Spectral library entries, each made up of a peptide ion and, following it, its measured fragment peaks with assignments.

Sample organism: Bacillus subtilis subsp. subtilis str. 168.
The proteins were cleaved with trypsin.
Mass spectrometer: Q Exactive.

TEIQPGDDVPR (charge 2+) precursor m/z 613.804
101.071/0.05 (imm Q)
102.056/0.03 (imm E)
110.071/0.04
129.103/0.33
130.086/0.09
131.118/0.09
136.076/0.27
140.071/0.02
141.066/0.03
147.113/0.44
157.097/0.13
168.066/0.04
175.119/0.06 (y1)
200.139/0.11
203.103/0.33 (a2)
204.136/0.03
205.100/0.09
209.092/0.04
210.653/0.21
212.103/0.03
218.150/0.37
225.124/0.05
231.098/1.00 (b2)
233.098/0.04
235.144/0.07
242.150/0.27
244.165/0.07
272.172/0.19 (y2)
289.188/0.23
290.191/0.43
297.200/0.07
324.192/0.25
325.195/0.68
341.219/0.21
344.181/0.16 (b3)
369.237/0.05
371.240/0.19 (y3)
378.189/0.04 (y7(2+))
378.690/0.09
395.229/0.20
396.233/0.50
397.235/0.87
402.275/0.04
403.276/0.14
433.217/0.03 (y8-H2O(2+))
433.716/0.03 (y8-H2O(2+) 13C)
467.271/0.06
468.271/0.12
482.236/0.05
486.268/0.14 (y4)
658.317/0.05 (y6)
691.327/0.05
747.442/0.03
755.369/0.43 (y7)
756.375/0.95
806.316/0.02
866.410/0.07 (y8-NH3)
867.410/0.08 (y8-NH3 13C)
883.433/0.04 (y8)
884.425/0.14
965.464/0.06
995.435/0.03
996.467/0.03
997.518/0.07
P(correct): 99%

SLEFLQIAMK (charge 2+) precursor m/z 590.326
101.071/0.02 (imm Q)
102.055/0.03 (imm E)
120.081/0.06 (imm F)
128.107/0.02
129.103/0.03 (y1-H2O)
130.087/0.03 (y1-NH3)
133.086/0.10
136.076/0.03
147.113/0.08 (y1)
173.129/1.00 (a2)
177.112/0.02
201.124/0.34 (b2)
215.139/0.01 (internal LE-CO)
231.113/0.02
233.165/0.01 (internal FL-CO)
242.150/0.06 (internal LQ)
243.132/0.02 (internal LE)
249.124/0.03 (internal EF-CO)
261.159/0.02 (internal FL)
263.140/0.01
277.120/0.04 (internal EF)
278.153/0.06 (y2)
313.187/0.02 (internal QIA)
330.166/0.09 (b3)
349.191/0.12 (y3)
355.233/0.01 (internal LQI)
372.190/0.03 (internal LEF-H2O)
389.219/0.05 (internal FLQ)
390.205/0.02 (internal LEF)
426.272/0.01 (internal LQIA)
462.275/0.09 (y4)
500.253/0.02
518.261/0.02 (internal EFLQ)
572.317/0.02
573.313/0.06 (y5-NH3)
613.335/0.02
631.348/0.02
702.388/0.01
703.418/0.11 (y6)
850.488/0.16 (y7)
961.518/0.03 (y8-H2O)
979.529/0.20 (y8)
P(correct): 99%

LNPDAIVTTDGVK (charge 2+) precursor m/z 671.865
104.054/0.07
110.072/0.42
120.082/0.23
124.113/0.06
129.103/0.90 (y1-H2O)
136.077/0.08
141.103/0.10
155.119/0.11
158.138/0.23
173.130/1.00
175.121/0.10
183.114/0.33
185.094/0.11
186.133/0.12
192.070/0.31
200.141/0.09 (a2)
201.125/0.98
211.109/0.28 (b2-NH3)
213.089/0.28
223.157/0.27
224.042/0.62
228.136/0.33 (b2)
229.120/0.18
230.152/0.11
233.167/0.06
240.037/0.11
244.094/0.14
246.183/0.16 (y2)
251.152/0.26
284.126/0.31
303.205/0.09 (y3)
315.168/0.10
339.243/0.12
369.215/0.09
397.210/0.11
418.235/0.05 (y4)
434.240/0.22
444.285/0.09
459.269/0.19
519.277/0.06 (y5)
549.272/0.12
620.329/0.20 (y6)
642.392/0.08
650.319/0.25
719.399/0.44 (y7)
779.367/0.13
799.715/0.07
832.484/0.15 (y8)
875.533/0.07
893.405/0.57
903.521/0.15 (y9)
923.473/0.09
924.455/0.08
976.572/0.09
1006.496/0.15
1018.541/0.10 (y10)
1025.946/0.07
1054.507/0.22
1075.496/0.15
1091.602/0.28
1093.522/0.54
1115.600/0.54 (y11)
1159.502/0.08
1204.682/0.07
P(correct): 99%

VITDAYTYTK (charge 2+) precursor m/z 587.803
107.991/0.04
129.103/0.03 (y1-H2O)
147.113/0.07 (y1)
185.166/1.00 (a2)
213.161/0.22 (b2)
216.620/0.03
217.081/0.06 (internal TD)
248.159/0.06 (y2)
330.980/0.03
337.630/0.03
365.227/0.03
373.361/0.03
402.021/0.04
411.224/0.06 (y3)
445.020/0.03
512.272/0.12 (y4)
534.225/0.03
675.335/0.05 (y5)
697.289/0.03
746.372/0.07 (y6)
861.390/0.08
962.448/0.57 (y8)
P(correct): 99%

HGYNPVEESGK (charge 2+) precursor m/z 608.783
110.072/0.75 (imm H)
111.028/0.08
126.055/0.06
129.104/0.23 (y1-H2O)
130.087/0.05 (y1-NH3)
136.076/0.23 (imm Y)
147.114/0.21 (y1)
157.033/0.06
161.565/0.04
167.094/0.08 (a2)
173.130/0.12
174.059/0.25
182.371/0.04
195.089/0.34 (b2)
204.136/0.11 (y2)
208.573/0.04
210.114/0.22
210.140/0.08
263.140/0.04
278.156/0.12
279.085/0.91
279.158/0.12
291.170/0.21 (y3)
297.096/0.10
313.124/0.18
313.160/0.07
320.200/0.07
330.167/0.08
331.171/0.08
334.662/0.06 (b6(2+))
339.430/0.04
340.142/0.09 (b3-H2O)
358.155/0.05 (b3)
420.210/0.05 (y4)
472.196/0.16 (b4)
532.279/0.15
544.275/0.07
549.253/0.06 (y5)
550.291/1.00
623.379/0.22
707.343/0.07
745.378/0.13 (y7)
921.436/0.16
1079.503/0.16 (y10)
1166.348/0.04
P(correct): 99%